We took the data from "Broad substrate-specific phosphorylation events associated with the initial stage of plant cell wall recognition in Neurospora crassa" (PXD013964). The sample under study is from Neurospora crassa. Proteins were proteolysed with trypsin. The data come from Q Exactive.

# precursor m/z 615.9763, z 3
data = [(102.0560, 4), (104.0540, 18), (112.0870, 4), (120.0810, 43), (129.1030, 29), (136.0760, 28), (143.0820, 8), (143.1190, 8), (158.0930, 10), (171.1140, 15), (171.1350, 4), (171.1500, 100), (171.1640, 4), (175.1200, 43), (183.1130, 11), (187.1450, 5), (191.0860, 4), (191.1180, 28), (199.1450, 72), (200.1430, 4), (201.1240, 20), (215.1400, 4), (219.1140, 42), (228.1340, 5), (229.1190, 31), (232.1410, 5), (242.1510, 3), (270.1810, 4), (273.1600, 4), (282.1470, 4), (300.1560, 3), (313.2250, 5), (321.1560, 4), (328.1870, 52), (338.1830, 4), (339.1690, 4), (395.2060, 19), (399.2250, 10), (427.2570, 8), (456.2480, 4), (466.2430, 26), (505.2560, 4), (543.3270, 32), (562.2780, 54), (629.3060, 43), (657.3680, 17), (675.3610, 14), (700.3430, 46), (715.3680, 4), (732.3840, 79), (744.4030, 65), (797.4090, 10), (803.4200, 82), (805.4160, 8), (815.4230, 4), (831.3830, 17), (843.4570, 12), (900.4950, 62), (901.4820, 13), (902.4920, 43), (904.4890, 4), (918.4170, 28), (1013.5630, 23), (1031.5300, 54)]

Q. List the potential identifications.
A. AKEGLGSATLSMAYAGYR
P(correct): 0.99

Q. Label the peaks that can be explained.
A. 102.0560 immonium E, 104.0540 immonium M, 112.0870 immonium R-NH3, 136.0760 immonium Y, 158.0930 y1-NH3, 175.1200 y1, 183.1130 b2-NH3, 200.1430 b2, 228.1340 int(GLG), 282.1470 int(EGL-H2O), 300.1560 int(EGL), 321.1560 y2-NH3, 338.1830 y2, 395.2060 y3, 456.2480 b10-NH3++, 466.2430 y4, 629.3060 y5, 700.3430 y6, 797.4090 b9-H2O, 815.4230 b9, 831.3830 y7, 918.4170 y8

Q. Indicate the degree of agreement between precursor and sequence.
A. -1.1 ppm, based on a calculated m/z of 615.9770.

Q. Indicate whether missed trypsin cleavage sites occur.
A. 1 altogether: after K2.

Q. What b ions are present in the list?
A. b2 and b9.

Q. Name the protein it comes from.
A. Malate dehydrogenase (tca-16, U9WGI5), residues 219 to 236.